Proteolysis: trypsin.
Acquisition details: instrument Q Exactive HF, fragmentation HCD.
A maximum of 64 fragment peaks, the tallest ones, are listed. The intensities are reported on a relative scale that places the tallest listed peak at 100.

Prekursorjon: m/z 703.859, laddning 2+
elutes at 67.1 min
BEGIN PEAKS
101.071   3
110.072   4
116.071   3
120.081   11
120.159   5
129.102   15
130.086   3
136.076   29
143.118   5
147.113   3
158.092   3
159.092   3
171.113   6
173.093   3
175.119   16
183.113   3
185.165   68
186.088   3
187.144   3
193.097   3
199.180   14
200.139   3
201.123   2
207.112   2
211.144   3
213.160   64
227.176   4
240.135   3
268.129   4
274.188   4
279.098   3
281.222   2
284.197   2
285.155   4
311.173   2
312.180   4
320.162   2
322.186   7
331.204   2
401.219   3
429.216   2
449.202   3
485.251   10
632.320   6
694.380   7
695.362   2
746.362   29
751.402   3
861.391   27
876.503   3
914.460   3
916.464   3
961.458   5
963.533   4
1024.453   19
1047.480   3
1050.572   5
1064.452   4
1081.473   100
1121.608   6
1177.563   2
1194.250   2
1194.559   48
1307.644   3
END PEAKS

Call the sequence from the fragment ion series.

The precursor's neutral mass is 1405.703 Da, given m/z 703.859 and charge 2+.

y series, C-terminal residue first, counted from water plus a proton (19.018):
y1 175.119: +156.101 = R
y2 322.186: +147.067 = F
y3 485.251: +163.065 = Y
y4 632.320: +147.069 = F
y5 746.362: +114.042 = N
y6 861.391: +115.029 = D
y7 1024.453: +163.062 = Y
y8 1081.473: +57.020 = G
y9 1194.559: +113.086 = L/I
y10 1307.644: +113.085 = L/I
From the last y ion up to MH+: 99.07 = V

The matched sequence, VLIGYDNFYFR, has a theoretical mass of 1405.703 Da. Telling L from I takes more than these masses.

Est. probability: 99%
Assigned peaks: 175.119 = y1+, 322.186 = y2+, 485.251 = y3+, 632.320 = y4+, 746.362 = y5+, 861.391 = y6+, 1024.453 = y7+, 1081.473 = y8+, 1194.559 = y9+, 1307.644 = y10+, 213.160 = b2+, 158.092 = y1-NH3+, 1064.452 = y8-NH3+, 185.165 = a2+, 143.118 = internal IG-CO, 171.113 = internal IG, 199.180 = internal LI-CO, 227.176 = internal LI, 279.098 = internal YD, 284.197 = internal LIG, 449.202 = internal IGYD, 120.081 = imm F, 136.076 = imm Y